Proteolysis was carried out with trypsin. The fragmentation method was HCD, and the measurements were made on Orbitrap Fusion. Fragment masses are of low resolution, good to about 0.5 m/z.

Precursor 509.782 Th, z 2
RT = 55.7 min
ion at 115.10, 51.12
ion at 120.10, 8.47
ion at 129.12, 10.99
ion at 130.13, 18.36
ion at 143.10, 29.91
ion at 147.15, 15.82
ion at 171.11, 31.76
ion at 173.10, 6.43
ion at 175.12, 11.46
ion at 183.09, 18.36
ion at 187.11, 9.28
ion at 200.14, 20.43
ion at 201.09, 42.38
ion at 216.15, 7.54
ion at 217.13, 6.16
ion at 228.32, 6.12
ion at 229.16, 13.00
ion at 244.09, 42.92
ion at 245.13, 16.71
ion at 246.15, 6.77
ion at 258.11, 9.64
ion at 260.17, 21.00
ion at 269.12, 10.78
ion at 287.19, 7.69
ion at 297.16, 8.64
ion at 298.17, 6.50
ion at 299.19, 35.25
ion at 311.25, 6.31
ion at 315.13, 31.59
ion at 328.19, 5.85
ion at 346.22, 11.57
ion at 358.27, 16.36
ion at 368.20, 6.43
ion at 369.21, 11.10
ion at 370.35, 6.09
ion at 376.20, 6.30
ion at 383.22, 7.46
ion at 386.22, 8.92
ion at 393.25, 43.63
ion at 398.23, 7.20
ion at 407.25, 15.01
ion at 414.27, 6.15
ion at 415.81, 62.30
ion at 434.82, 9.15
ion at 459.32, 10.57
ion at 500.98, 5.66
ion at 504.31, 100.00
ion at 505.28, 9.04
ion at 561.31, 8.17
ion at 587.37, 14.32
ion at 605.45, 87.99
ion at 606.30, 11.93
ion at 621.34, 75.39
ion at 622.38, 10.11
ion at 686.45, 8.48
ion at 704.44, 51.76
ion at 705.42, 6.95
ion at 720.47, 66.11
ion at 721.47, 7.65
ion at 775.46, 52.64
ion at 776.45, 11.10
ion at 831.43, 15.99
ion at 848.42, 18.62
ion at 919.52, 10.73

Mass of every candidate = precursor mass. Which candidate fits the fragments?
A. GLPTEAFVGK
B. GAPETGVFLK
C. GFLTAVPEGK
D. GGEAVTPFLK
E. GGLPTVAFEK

D, peptide GGEAVTPFLK. Matched b and y ions stand at 5 for A, 4 for B, 3 for C, 11 for D and 4 for E.

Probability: 99%
Peak identities: 115.10 -> b2, 120.10 -> Imm-F, 129.12 -> y1-H2O, 130.13 -> y1-NH3, 147.15 -> y1, 216.15 -> a3, 244.09 -> b3, 260.17 -> y2, 287.19 -> a4, 297.16 -> b4-H2O, 315.13 -> b4, 386.22 -> a5, 407.25 -> y3, 414.27 -> b5, 500.98 -> precursor-H2O²⁺, 504.31 -> y4, 505.28 -> y4 13C, 587.37 -> y5-H2O, 605.45 -> y5, 606.30 -> y5 13C, 686.45 -> y6-H2O, 704.44 -> y6, 705.42 -> y6 13C, 775.46 -> y7, 776.45 -> y7 13C